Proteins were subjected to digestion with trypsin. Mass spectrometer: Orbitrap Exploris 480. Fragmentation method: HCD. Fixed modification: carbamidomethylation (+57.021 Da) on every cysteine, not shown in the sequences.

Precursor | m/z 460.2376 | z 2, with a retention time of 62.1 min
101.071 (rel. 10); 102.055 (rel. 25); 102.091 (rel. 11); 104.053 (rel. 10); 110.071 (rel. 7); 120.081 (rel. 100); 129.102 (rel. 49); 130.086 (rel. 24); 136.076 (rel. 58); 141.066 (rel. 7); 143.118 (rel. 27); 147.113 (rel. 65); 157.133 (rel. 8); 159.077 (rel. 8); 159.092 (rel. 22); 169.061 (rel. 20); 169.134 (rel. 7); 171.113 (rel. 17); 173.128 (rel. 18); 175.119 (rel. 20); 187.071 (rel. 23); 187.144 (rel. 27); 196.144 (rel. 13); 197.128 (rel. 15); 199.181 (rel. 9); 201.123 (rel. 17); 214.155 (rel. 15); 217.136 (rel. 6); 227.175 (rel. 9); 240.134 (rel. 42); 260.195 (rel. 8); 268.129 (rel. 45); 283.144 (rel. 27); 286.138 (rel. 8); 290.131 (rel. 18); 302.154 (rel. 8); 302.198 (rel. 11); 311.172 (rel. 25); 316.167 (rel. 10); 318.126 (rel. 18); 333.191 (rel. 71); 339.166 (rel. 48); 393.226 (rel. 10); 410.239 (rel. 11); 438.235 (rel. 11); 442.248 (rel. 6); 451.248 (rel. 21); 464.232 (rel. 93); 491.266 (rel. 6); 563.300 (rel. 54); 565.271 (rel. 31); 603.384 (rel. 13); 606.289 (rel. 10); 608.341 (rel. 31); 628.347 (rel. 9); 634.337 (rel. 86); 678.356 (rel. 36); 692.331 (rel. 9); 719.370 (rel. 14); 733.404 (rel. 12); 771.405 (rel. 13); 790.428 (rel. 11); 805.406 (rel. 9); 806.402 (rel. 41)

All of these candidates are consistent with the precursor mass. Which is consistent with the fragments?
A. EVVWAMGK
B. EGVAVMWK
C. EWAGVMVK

B

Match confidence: confident
Matched peaks:
102.055,a1
104.053,immonium M
129.102,y1-H2O
130.086,y1-NH3
143.118,int VA-CO
147.113,y1
159.077,a2
159.092,immonium W
169.061,b2-H2O
171.113,int VA
187.071,b2
268.129,b3-H2O
286.138,b3
290.131,int MW-CO
302.154,int AVM
316.167,y2-NH3
318.126,int MW
333.191,y2
339.166,b4-H2O
438.235,b5-H2O
464.232,y3
563.300,y4
634.337,y5
733.404,y6
790.428,y7